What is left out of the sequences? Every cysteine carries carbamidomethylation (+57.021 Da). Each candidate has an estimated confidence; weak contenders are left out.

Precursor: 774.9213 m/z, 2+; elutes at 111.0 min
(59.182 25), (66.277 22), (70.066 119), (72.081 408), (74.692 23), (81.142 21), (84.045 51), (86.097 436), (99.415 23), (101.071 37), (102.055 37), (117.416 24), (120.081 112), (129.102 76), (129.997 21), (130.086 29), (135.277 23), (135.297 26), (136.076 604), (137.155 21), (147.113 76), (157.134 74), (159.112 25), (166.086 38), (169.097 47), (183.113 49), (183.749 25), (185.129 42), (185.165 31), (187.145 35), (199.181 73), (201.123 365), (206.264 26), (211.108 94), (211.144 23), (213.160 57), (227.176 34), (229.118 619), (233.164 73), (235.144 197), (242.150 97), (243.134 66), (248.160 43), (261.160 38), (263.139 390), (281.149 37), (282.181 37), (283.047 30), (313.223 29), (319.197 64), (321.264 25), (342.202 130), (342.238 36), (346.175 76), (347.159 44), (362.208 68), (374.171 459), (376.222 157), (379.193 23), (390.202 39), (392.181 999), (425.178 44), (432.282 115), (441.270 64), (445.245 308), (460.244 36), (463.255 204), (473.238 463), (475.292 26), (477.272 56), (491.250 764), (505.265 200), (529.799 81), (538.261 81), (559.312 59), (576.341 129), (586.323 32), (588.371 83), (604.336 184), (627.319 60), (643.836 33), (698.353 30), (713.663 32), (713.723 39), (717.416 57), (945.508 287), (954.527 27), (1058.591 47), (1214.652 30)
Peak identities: 392.181 is b3; 491.250 is b4; 229.118 is b2; 136.076 is immonium Y; 473.238 is b4-H2O; 374.171 is b3-H2O; 86.097 is immonium L/I; 72.081 is immonium V; 263.139 is int(VY); 201.123 is a2; 945.508 is y9; 463.255 is a4; 235.144 is int(VY-CO); 604.336 is b5; 376.222 is int(YVL); 576.341 is a5; 70.066 is immonium P; 432.282 is y4; 211.108 is b2-H2O; 588.371 is y6; 529.799 is y10++; 147.113 is y1; 129.102 is y1-H2O; 157.134 is int(LA-CO); 362.208 is int(VYV); 319.197 is y3; 627.319 is int(PMEGVL); 213.160 is int(VL); 717.416 is y7; 84.045 is immonium E-H2O; 1058.591 is y10; 248.160 is y2; 185.129 is int(LA); 102.055 is a1; 586.323 is b5-H2O; 185.165 is int(VL-CO); 130.086 is y1-NH3; 475.292 is int(VYVL); 211.144 is int(LP)
Assignment: EVYVLPMEGVLATK
Est. probability: 99%
Lower-ranked matches: none
Mods: none; Molecular formula: C71H117N15O21S; Theoretical neutral mass: 1547.8269 Da; Precursor mass error: +0.7 ppm; From protein: leucine--tRNA ligase (CNAG_06123, J9VVR3); Protein's organism: Cryptococcus neoformans

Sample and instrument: The origin of the sample is Cryptococcus neoformans VNI. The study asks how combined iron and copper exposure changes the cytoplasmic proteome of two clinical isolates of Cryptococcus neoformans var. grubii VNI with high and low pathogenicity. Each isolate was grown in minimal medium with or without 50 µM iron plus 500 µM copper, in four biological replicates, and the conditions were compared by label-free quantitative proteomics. Recorded for this sample: strain: clinical isolate 2807 (VNI); material: cytoplasmic protein extract of yeast cells; medium: minimal medium. Protease: trypsin. Acquisition was done on Q Exactive HF.